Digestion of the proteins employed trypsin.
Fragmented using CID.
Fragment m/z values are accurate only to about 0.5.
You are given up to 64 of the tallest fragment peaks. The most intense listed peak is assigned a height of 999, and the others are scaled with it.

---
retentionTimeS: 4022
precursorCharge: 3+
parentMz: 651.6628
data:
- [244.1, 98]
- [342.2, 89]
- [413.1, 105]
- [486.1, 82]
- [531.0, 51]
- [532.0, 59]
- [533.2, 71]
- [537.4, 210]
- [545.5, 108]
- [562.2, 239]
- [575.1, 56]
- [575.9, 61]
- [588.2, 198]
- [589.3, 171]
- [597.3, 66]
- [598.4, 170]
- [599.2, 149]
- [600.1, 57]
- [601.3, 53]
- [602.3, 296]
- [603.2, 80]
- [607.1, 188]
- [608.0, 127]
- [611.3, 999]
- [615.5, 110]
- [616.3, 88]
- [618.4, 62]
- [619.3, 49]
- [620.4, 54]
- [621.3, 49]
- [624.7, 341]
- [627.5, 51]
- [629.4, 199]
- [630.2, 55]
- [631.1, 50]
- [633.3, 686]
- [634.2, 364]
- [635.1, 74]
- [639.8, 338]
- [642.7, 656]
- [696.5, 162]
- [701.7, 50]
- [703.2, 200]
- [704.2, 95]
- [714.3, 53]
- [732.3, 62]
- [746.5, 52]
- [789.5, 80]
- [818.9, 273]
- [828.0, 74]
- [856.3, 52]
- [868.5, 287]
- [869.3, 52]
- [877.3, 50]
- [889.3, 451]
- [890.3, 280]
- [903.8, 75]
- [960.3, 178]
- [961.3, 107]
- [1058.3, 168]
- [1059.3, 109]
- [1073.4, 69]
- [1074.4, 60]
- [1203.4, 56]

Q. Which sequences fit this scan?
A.
1. AQVYALNTSDGTVAWQTK (confident, 99%)

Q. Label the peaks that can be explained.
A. 611.3 is b12++ | 633.3 is y5 | 634.2 is y5 isotope | 602.3 is b12-H2O++ | 868.5 is y16-H2O++ | 818.9 is y15-H2O++ | 562.2 is y4 | 629.4 is b6-NH3 | 588.2 is y11-H2O++ | 696.5 is b14++ | 789.5 is b15++ | 828.0 is y15++ | 533.2 is b5 | 597.3 is y11++ | 732.3 is y6 | 1203.4 is b12-H2O | 630.2 is b6-NH3 isotope | 714.3 is y6-H2O | 746.5 is y14++ | 877.3 is y16++

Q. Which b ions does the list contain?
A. b5, b12, b14 and b15.

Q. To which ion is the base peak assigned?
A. Assignment for m/z 611.3: b12++, i.e. the first 12 residues (AQVYALNTSDGT), charge 2+.